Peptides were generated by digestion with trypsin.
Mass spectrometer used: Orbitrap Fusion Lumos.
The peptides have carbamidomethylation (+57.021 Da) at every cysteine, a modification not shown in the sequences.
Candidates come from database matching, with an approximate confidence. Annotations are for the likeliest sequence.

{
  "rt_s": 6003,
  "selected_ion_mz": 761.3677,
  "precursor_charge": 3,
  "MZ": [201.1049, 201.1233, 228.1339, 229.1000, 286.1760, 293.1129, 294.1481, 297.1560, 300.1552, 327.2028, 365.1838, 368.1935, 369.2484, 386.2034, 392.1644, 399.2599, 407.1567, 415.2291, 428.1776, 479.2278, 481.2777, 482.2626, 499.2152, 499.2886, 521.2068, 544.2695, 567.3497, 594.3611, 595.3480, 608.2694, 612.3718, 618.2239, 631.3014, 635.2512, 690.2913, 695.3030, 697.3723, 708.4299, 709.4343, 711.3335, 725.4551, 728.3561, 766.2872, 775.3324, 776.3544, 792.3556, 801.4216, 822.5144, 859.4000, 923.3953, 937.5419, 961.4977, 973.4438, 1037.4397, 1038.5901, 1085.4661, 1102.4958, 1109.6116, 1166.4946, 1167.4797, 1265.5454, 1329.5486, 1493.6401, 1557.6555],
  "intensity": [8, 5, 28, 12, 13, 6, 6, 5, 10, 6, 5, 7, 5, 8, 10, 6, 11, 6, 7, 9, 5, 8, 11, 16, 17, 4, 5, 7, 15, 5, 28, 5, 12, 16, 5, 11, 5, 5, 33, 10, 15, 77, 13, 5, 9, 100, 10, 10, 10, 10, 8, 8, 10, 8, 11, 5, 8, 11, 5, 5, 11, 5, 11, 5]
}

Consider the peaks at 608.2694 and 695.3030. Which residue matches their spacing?
Taking the difference yields 87.0336, in agreement with serine (S), residue mass 87.0320.

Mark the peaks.
- y2, 294.15
- y3, 365.18
- y4, 479.23
- y5, 608.27
- y6, 695.30
- y7, 792.36
- y8, 923.40
- y9, 1037.44
- y11, 1329.55
- b2, 228.13
- b3, 327.20
- b5, 499.29
- b6, 612.37
- b7, 725.46
- b8, 822.51
- y4-CH4SO, 415.23
- y5-CH4SO, 544.27
- y6-CH4SO, 631.30
- y7-CH4SO, 728.36
- y7-NH3, 775.33
- y8-CH4SO, 859.40
- y9-CH4SO, 973.44
- y11-CH4SO, 1265.55
- y13-CH4SO, 1493.64
- b5-H2O, 481.28
- b5-NH3, 482.26
- b6-H2O, 594.36
- b6-NH3, 595.35
- b7-NH3, 708.43
- int(PM-CO), 201.10
- int(VT), 201.12
- int(PM), 229.10
- int(TAL), 286.18
- int(YE), 293.11
- int(NVTA), 386.20
- int(PMY), 392.16
- int(TALL), 399.26
- int(YEN), 407.16
- int(PSEN), 428.18
- int(PSENA), 499.22
- int(PMYE), 521.21
- int(PMYEN), 635.25
- int(PMYENM), 766.29

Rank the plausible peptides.
INVTALLPMYENMPSENAM[Oxidation]K
Conf.: 99%

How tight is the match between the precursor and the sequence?
The calculated m/z comes out at 761.3670, for an error of +0.9 ppm.

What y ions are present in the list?
y2, y3, y4, y5, y6, y7, y8, y9 and y11.

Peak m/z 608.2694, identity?
The signal at m/z 608.2694 is annotated y5: the last 5 residues (ENAMK), charge 1+.

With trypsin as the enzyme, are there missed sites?
Zero missed sites.